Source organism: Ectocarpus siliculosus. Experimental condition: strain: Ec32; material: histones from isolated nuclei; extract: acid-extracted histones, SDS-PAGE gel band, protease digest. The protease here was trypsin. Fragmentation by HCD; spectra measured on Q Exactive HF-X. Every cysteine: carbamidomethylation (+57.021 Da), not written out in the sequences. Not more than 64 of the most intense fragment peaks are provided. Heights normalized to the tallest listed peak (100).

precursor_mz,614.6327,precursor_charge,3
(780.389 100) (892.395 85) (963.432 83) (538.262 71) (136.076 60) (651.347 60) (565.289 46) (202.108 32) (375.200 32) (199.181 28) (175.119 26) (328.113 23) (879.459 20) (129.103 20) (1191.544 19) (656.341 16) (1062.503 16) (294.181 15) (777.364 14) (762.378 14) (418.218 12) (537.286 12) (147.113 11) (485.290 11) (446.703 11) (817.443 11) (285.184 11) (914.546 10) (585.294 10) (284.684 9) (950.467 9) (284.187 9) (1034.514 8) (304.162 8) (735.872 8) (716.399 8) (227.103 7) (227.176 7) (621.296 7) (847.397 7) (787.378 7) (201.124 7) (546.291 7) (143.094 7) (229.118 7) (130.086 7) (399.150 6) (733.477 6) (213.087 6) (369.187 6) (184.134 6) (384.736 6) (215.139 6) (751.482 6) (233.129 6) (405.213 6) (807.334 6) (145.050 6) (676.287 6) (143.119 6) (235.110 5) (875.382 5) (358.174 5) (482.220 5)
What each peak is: 175.12 -> y(1) | 304.16 -> y(2) | 375.20 -> y(3) | 538.26 -> y(4) | 651.35 -> y(5) | 780.39 -> y(6) | 879.46 -> y(7) | 418.22 -> b(3) | 565.29 -> b(4) | 777.36 -> b(6) | 892.40 -> b(7) | 446.70 -> b(7)++ | 963.43 -> b(8) | 482.22 -> b(8)++ | 1062.50 -> b(9) | 1191.54 -> b(10) | 358.17 -> y(3)-NH3 | 762.38 -> y(6)-H2O | 1034.51 -> a(9) | 201.12 -> VE-CO internal | 213.09 -> PD internal | 229.12 -> VE internal | 235.11 -> YA internal | 328.11 -> PDD internal | 399.15 -> PDDA internal | 136.08 -> Y immonium
Best match: RFNFPDDAVELYAER, probability 0.99
Modified residues: none; Elemental formula: C83H120N22O26; Precursor error: +1.0 ppm; Matched intensity: 68%; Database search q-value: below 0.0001; Taxon: Ectocarpus siliculosus; Precursor neutral mass: 1840.876 Da; Residues the ladder does not order: R1-N3, P5-D6